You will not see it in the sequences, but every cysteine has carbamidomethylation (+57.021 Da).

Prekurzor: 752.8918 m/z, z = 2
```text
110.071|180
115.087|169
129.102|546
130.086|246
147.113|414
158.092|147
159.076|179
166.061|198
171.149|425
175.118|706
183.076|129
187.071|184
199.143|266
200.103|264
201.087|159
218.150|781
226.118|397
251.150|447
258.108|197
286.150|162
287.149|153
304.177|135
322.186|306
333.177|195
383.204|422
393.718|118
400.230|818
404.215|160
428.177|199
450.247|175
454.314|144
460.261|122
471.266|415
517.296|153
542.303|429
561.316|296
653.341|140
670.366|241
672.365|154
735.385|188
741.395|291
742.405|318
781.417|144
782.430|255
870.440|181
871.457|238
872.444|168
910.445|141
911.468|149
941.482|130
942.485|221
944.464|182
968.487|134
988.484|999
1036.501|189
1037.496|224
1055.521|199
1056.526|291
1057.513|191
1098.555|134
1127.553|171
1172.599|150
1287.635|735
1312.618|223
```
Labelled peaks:
988.484,b9+
218.150,y2+
1287.635,b12+
129.102,y1-H2O+
147.113,y1+
561.316,b5+
130.086,y1-NH3+
428.177,PQSD internal
258.108,ADA internal
333.177,y3+
944.464,y9+
1127.553,y11-NH3+
404.215,y4+
287.149,b2-NH3+
517.296,y5+
1172.599,b11+
304.177,b2+
460.261,b4+
393.718,b7++
Likeliest peptide: FRGVTPQSDIADAK
Probability: 0.99
Bonds covered: 9 of 13; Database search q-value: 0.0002; Neutral mass: 1503.769 Da

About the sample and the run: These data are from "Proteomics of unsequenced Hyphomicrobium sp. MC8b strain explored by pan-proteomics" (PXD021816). The sample comes from Hyphomicrobium sp. MC8b. The proteins had been digested by trypsin. Spectra were acquired on Q Exactive HF.